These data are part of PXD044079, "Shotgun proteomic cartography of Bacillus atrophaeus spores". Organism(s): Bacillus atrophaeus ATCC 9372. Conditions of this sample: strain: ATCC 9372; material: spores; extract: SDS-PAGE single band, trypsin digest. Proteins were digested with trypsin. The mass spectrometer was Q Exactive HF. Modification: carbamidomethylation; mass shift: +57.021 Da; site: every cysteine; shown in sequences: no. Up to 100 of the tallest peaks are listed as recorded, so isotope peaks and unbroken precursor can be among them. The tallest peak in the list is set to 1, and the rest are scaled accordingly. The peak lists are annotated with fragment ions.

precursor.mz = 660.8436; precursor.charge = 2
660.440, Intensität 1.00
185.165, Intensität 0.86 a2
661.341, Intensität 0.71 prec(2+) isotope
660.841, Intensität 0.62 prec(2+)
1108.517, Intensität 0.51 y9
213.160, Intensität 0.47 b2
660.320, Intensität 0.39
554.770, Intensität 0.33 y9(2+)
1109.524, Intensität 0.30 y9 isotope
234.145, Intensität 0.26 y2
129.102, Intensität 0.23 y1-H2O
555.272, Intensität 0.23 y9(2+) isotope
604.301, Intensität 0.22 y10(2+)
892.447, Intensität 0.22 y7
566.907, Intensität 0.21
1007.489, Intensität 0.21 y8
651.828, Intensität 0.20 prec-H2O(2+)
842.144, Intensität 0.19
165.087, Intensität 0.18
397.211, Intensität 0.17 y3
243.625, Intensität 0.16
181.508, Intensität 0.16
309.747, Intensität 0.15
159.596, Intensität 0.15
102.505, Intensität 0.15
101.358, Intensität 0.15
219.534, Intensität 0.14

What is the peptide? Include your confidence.
1) LVTDKETHYSK | very strong

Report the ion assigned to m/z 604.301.
The ion observed at m/z 604.301 is y10(2+). It represents the last 10 residues (VTDKETHYSK), charge 2+.